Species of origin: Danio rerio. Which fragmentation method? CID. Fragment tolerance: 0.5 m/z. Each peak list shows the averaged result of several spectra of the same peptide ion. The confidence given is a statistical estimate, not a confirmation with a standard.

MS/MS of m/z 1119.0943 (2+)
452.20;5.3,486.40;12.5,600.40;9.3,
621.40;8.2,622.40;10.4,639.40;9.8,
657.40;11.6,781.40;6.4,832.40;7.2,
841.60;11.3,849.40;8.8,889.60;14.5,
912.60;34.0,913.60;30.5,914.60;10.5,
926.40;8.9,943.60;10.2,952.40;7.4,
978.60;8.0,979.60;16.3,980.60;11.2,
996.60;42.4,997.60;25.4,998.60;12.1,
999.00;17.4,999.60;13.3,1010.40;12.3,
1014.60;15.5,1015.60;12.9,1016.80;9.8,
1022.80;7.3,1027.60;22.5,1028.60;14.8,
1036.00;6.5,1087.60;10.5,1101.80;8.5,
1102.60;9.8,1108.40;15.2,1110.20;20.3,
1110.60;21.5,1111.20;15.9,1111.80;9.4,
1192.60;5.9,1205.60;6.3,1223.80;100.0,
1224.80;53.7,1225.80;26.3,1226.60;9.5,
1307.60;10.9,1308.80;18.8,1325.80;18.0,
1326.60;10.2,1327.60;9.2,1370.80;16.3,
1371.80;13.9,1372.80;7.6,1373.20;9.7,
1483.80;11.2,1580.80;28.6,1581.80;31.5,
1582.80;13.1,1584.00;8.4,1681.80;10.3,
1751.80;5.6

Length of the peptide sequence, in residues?
21 residues long.

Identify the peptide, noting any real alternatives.
AVASLNTPLFPVDPNTNPIEK
Confidence: 99%

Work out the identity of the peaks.
y4 = 486.40; y5 = 600.40; b7-H2O = 639.40; b7 = 657.40; y15-H2O²⁺ = 832.40; y15²⁺ = 841.60; y8 = 912.60; b10-H2O = 996.60; b10 = 1014.60; y9 = 1027.60; y9 M+1 = 1028.60; precursor-H2O²⁺ = 1110.20; y11-H2O = 1205.60; y11 = 1223.80; y11 M+1 = 1224.80; b13-NH3 = 1308.80; b13 = 1325.80; y12 = 1370.80; y12 M+1 = 1371.80; y13 = 1483.80; y14 = 1580.80; y14 M+1 = 1581.80; b17 = 1751.80

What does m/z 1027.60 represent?
It is y9 at m/z 1027.60: the last 9 residues (DPNTNPIEK), charge 1+.